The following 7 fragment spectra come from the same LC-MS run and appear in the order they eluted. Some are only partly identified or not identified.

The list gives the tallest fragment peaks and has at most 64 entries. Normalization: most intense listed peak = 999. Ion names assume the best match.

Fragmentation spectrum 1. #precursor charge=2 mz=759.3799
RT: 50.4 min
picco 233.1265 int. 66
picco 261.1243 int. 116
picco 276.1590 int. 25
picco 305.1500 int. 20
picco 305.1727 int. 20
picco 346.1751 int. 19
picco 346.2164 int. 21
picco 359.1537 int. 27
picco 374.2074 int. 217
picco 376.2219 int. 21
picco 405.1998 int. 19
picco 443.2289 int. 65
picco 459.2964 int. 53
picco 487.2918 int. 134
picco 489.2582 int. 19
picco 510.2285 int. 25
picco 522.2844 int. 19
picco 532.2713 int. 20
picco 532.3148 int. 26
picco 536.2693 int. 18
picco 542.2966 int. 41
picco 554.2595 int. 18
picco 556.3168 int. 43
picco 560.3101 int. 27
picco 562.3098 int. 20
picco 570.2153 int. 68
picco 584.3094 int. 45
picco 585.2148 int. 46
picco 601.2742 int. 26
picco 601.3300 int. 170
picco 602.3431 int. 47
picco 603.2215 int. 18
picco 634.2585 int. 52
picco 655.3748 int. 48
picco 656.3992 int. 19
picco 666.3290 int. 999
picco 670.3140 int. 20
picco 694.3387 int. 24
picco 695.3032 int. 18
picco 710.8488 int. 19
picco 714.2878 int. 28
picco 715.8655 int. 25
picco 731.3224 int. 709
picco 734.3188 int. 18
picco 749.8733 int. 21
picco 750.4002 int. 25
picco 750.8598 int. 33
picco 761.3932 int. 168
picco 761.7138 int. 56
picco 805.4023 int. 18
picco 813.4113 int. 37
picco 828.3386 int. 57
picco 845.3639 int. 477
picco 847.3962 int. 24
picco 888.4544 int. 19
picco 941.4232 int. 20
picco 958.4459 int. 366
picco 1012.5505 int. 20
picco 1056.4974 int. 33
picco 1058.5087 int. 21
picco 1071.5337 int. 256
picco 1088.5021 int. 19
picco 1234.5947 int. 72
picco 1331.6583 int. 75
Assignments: no assignments
Match: unidentified

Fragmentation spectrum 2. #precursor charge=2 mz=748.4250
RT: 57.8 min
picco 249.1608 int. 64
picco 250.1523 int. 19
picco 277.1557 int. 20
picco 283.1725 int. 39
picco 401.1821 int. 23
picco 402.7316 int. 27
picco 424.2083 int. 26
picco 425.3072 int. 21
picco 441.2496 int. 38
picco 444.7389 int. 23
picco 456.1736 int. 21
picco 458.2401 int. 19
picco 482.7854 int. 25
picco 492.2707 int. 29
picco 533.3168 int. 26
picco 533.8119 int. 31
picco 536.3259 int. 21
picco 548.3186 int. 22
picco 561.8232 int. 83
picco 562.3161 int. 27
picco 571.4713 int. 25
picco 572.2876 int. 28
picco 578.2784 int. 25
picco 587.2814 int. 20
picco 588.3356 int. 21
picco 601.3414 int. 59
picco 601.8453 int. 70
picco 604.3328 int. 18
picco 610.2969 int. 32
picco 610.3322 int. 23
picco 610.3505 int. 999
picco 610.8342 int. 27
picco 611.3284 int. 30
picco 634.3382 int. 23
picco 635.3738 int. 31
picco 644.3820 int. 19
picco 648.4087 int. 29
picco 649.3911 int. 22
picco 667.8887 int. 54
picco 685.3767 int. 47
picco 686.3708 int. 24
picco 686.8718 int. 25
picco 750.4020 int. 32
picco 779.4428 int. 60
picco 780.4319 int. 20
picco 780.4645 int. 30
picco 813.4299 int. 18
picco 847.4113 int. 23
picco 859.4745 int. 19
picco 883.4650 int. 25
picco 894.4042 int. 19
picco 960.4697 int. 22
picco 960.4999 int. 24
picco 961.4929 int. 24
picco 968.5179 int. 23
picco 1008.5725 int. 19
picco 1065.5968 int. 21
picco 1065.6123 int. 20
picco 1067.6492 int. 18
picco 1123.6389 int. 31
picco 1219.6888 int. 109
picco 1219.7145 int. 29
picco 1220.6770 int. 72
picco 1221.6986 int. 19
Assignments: a2 = 249.1608, b2 = 277.1557, internal-PGTK(+57.02) = 441.2496, y8²⁺ = 482.7854, y9²⁺ = 533.3168, y10²⁺ = 561.8232, internal-PGTK(+57.02)M = 572.2876, y11-H2O²⁺ = 601.3414, y11-NH3²⁺ = 601.8453, y11²⁺ = 610.3505, y6 = 648.4087, y7 = 779.4428, y9 = 1065.6123, y11 = 1219.6888
Match: YIPGTK(+57.02)MIFAGLK
Confidence: 65%
Next best: anything else [35%]

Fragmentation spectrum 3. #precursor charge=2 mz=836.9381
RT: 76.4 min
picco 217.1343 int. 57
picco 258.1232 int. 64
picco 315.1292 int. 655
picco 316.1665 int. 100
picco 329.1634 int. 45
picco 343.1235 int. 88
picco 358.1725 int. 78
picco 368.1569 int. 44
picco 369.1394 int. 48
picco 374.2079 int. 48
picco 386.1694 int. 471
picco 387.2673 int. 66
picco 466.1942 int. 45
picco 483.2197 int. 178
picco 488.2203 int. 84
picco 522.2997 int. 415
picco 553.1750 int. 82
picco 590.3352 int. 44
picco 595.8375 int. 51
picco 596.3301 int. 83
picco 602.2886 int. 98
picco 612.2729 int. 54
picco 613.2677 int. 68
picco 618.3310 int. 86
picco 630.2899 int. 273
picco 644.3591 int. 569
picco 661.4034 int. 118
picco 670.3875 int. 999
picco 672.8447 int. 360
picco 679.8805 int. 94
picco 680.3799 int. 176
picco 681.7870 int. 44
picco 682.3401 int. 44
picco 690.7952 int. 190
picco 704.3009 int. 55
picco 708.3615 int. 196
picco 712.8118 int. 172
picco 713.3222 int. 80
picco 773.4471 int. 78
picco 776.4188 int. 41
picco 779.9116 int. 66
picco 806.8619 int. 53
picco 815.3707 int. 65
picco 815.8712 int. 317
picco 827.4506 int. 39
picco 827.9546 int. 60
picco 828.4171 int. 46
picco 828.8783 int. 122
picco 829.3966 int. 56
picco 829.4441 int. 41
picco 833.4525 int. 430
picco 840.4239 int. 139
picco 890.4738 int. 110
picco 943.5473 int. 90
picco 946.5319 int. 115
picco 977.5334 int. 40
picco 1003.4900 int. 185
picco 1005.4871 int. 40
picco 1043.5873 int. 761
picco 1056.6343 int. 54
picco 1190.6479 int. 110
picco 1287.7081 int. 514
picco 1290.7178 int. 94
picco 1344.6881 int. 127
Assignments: b3 = 315.1292, internal-APF = 316.1665, a4 = 358.1725, b4-H2O = 368.1569, b4-NH3 = 369.1394, internal-PLY = 374.2079, b4 = 386.1694, y3 = 387.2673, b5-NH3 = 466.1942, b5 = 483.2197, y9²⁺ = 522.2997, y10²⁺ = 595.8375, a6 = 602.2886, b6-H2O = 612.2729, b6-NH3 = 613.2677, internal-PFPLY = 618.3310, b6 = 630.2899, y11²⁺ = 644.3591, y6 = 670.3875, y12²⁺ = 679.8805, parent-NH3²⁺ = 828.4171, y7 = 833.4525, b8 = 840.4239, y8 = 946.5319, b9 = 1003.4900, y9 = 1043.5873, y10 = 1190.6479, y11 = 1287.7081
Match: ADQAPFPLYPGEVLR
Confidence: 99%
Explained intensity: 66%
Stretches of unproven order: A1-Q3, P10-E12, V13-R15

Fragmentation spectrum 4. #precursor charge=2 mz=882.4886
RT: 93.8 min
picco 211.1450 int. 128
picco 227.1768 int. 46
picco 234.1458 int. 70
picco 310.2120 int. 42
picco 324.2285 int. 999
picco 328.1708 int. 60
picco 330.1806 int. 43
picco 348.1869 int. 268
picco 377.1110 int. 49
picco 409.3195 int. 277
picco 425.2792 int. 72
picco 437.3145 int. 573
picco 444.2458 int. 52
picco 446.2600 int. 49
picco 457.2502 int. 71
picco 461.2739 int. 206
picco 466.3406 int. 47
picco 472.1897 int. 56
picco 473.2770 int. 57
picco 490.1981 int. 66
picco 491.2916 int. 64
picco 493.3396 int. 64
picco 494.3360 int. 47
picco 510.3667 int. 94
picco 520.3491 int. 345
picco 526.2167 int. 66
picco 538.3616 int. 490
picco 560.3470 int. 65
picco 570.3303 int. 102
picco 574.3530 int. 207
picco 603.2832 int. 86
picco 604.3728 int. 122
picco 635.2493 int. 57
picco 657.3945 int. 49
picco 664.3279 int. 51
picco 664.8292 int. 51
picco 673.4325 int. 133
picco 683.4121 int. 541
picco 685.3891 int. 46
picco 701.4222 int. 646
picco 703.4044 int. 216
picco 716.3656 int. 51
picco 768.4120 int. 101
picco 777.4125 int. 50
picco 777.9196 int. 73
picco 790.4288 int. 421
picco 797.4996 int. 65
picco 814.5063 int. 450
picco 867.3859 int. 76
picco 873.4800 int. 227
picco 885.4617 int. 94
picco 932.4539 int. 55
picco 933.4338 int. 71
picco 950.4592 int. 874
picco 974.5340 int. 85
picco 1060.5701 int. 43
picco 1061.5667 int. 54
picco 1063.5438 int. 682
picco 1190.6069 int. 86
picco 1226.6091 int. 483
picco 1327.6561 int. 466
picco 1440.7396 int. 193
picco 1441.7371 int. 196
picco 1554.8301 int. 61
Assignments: b2 = 211.1450, internal-LL = 227.1768, y2 = 234.1458, b3 = 324.2285, y3-H2O = 330.1806, y3 = 348.1869, internal-C(+57.02)SE = 377.1110, a4 = 409.3195, b4 = 437.3145, y4-NH3 = 444.2458, y4 = 461.2739, internal-IC(+57.02)SE = 490.1981, a5 = 510.3667, b5-H2O = 520.3491, b5 = 538.3616, y5 = 574.3530, y11²⁺ = 664.3279, y11²⁺+i = 664.8292, a6 = 673.4325, b6-H2O = 683.4121, y6-H2O = 685.3891, b6 = 701.4222, y6 = 703.4044, y13-H2O²⁺ = 768.4120, y13²⁺ = 777.4125, y13²⁺+i = 777.9196, y7 = 790.4288, b7 = 814.5063, parent-H2O²⁺ = 873.4800, y8-H2O = 932.4539, y8-NH3 = 933.4338, y8 = 950.4592, b8 = 974.5340, b9 = 1061.5667, y9 = 1063.5438, b10 = 1190.6069, y10 = 1226.6091, y11 = 1327.6561, y12 = 1440.7396, y12+i = 1441.7371
Match: PLLLTYIC(+57.02)SELLNSK
Confidence: 99%
Explained intensity: 87%
Stretches of unproven order: P1-L2, S14-K15

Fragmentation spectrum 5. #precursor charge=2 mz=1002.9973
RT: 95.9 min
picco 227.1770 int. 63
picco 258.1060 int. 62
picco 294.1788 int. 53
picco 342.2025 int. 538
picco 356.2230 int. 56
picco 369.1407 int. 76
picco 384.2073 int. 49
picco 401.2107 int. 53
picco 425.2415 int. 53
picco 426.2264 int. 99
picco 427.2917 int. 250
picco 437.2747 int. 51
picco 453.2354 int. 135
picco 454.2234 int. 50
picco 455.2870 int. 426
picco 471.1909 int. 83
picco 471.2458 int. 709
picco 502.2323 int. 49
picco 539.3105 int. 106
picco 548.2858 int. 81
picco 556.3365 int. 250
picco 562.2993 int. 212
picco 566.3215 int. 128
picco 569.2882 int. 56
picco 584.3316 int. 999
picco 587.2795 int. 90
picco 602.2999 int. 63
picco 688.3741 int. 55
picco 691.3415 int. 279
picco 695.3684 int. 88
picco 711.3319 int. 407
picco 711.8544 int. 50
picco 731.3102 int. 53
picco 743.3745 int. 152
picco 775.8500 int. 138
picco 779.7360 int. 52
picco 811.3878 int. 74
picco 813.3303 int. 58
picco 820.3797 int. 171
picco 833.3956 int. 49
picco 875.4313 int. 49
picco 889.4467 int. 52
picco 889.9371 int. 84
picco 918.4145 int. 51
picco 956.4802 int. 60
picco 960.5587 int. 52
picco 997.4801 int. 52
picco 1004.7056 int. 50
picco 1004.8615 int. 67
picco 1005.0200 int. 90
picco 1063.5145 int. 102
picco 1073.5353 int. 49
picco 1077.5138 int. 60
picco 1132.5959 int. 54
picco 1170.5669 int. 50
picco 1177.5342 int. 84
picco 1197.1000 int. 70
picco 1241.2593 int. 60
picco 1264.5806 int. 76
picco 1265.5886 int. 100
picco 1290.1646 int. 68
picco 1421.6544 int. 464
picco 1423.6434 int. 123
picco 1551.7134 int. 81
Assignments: internal-LL = 227.1770, b3 = 342.2025, a4 = 427.2917, b4-H2O = 437.2747, b4 = 455.2870, internal-DLLE = 471.2458, y4 = 548.2858, a5 = 556.3365, b5-H2O = 566.3215, b5 = 584.3316, y5 = 691.3415, y11²⁺ = 711.3319, y12²⁺ = 775.8500, y6 = 820.3797, y9 = 1177.5342, y11 = 1421.6544
Match: IDLLEPFDEIEE(+14.02)WQSK
Confidence: 20%
Next best: IDLLEPFDEIEEWQSK(+14.02) [5%]; anything else [75%]

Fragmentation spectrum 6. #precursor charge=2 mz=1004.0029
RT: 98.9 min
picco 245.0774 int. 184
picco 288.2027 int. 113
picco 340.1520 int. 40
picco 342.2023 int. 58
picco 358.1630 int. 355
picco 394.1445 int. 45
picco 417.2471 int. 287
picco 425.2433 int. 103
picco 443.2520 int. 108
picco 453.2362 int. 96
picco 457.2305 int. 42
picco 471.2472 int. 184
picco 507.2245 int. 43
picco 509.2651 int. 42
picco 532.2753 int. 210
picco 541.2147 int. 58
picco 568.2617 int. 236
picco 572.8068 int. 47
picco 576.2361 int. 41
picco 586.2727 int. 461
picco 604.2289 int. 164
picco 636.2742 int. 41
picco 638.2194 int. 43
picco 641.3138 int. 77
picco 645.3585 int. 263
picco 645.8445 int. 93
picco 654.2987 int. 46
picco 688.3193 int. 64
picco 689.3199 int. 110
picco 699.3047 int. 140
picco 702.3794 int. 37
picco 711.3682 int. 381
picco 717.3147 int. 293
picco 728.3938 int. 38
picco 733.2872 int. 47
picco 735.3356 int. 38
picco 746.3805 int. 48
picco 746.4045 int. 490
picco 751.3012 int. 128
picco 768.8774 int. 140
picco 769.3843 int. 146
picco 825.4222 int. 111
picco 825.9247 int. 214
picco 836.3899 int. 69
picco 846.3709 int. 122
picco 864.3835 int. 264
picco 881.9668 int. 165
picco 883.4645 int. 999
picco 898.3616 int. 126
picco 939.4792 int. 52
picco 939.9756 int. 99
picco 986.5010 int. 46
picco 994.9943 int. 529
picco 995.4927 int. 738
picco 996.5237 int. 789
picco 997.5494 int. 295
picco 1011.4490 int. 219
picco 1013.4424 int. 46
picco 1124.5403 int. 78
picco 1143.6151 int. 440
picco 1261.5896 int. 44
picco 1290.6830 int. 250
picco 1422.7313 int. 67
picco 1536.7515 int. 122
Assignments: no assignments
Match: unknown

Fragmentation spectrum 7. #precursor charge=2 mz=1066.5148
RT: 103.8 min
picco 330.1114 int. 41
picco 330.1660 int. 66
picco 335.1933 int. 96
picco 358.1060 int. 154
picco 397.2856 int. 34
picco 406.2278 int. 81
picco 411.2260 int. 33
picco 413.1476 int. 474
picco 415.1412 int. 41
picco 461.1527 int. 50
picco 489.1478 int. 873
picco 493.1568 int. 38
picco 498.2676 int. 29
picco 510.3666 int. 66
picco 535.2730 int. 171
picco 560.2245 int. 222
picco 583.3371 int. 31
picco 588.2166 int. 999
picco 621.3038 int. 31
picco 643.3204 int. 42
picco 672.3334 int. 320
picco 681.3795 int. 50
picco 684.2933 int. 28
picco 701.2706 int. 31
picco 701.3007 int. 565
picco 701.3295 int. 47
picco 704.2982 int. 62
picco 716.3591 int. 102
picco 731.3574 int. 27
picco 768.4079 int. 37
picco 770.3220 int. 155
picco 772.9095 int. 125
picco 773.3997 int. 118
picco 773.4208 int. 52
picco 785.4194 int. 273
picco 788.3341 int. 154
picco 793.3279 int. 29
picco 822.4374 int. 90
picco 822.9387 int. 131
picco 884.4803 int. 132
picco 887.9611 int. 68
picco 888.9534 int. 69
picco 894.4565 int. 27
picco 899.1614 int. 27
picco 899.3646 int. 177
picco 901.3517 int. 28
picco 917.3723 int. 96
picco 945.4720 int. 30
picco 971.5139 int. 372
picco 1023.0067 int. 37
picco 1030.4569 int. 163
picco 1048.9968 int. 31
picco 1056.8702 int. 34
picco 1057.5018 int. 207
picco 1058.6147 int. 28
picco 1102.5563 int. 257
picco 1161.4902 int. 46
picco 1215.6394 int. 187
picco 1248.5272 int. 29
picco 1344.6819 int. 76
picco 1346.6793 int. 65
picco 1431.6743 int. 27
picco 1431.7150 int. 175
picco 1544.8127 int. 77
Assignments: a3 = 330.1114, internal-LSE = 330.1660, y3 = 335.1933, b3 = 358.1060, y4 = 406.2278, a4 = 461.1527, b4 = 489.1478, y5 = 535.2730, a5 = 560.2245, b5 = 588.2166, y6 = 672.3334, b6 = 701.3007, y13²⁺ = 716.3591, b7-H2O = 770.3220, y14²⁺ = 772.9095, y7 = 785.4194, b7 = 788.3341, y15²⁺ = 822.4374, y15²⁺+i = 822.9387, y8 = 884.4803, y16²⁺ = 887.9611, b8-H2O = 899.3646, b8 = 917.3723, y17²⁺ = 945.4720, b9 = 1030.4569, parent-H2O²⁺ = 1057.5018, y10 = 1102.5563, y11 = 1215.6394, b11 = 1248.5272, y12 = 1344.6819, y13 = 1431.7150, y14 = 1544.8127
Match: C(+39.99)VDMVLSELM(+15.99)AVIHEATSK
Confidence: 75%
Next best: anything else [25%]

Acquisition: The sample was sourced from Adineta vaga. Sample conditions: material: whole animal soluble protein extract. Digestion was done with trypsin. These spectra were measured on timsTOF Pro.